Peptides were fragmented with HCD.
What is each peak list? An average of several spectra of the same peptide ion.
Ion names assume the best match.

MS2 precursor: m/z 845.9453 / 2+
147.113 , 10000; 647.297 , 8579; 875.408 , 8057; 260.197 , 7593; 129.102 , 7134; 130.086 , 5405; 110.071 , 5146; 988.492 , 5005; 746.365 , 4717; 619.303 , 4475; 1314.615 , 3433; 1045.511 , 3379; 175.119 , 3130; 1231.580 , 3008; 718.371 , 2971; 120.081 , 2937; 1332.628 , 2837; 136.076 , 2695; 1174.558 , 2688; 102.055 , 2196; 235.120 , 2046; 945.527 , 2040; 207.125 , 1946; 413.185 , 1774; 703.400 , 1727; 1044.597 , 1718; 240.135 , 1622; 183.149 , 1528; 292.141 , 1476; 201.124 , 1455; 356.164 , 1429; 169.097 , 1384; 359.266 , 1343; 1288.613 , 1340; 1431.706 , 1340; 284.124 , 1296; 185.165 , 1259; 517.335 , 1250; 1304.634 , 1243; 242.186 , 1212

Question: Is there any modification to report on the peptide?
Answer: Yes. Modification entry: cyclised carbamidomethylation on C1.

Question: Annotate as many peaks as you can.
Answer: 147.113 = y1 +K; 260.197 = y2 +L; 359.266 = y3 +V; 517.335 = y5 +GT; 703.400 = y7 +GE; 945.527 = y9 +EI; 1044.597 = y10 +V; 356.164 = b3 +C(pyrocam)IV; 413.185 = b4 +G; 647.297 = b6 +PH; 746.365 = b7 +V; 875.408 = b8 +E; 988.492 = b9 +I; 1045.511 = b10 +G; 1174.558 = b11 +E; 1231.580 = b12 +G; 1332.628 = b13 +T; 1431.706 = b14 +V; 129.102 = y1-18; 130.086 = y1-17; 242.186 = y2-18; 1314.615 = b13-18; 619.303 = a6; 718.371 = a7; 1304.634 = a13; 201.124 = int(TV); 207.125 = int(PH-28); 235.120 = int(PH); 292.141 = int(GPH); 102.055 = Imm-E; 110.071 = Imm-H

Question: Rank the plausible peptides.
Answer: C(pyrocam)IVGPHVEIGEGTVLK
Conf.: 0.99
Next best: -

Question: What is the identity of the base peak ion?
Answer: The annotation at m/z 147.113 is y1, which stands for the last residue (K), charge 1+.